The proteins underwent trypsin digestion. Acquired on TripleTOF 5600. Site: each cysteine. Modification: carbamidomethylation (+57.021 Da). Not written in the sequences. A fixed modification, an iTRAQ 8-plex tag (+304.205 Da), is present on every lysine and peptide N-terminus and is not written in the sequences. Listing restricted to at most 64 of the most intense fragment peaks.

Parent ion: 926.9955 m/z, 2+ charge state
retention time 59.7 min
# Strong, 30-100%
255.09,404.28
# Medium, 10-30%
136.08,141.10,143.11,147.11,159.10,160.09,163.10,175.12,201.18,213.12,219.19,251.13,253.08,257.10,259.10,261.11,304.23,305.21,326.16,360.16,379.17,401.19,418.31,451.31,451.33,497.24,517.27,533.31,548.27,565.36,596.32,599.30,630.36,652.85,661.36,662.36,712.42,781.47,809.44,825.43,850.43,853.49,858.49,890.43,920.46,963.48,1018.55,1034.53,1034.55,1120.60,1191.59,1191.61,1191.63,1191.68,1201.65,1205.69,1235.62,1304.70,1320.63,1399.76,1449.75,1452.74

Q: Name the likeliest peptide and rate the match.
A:
#1 VEEFAETLIGGLDR: 0.99

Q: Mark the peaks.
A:
m/z 175.12: y1
m/z 517.27: y5
m/z 630.36: y6
m/z 1191.63: y11
m/z 596.32: y11(2+)
m/z 1449.75: y13
m/z 404.28: b1
m/z 533.31: b2
m/z 662.36: b3
m/z 809.44: b4
m/z 305.21: whole tag

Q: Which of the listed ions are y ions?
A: y1, y5, y6, y11 and y13.

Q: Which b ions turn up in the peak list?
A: b1, b2, b3 and b4.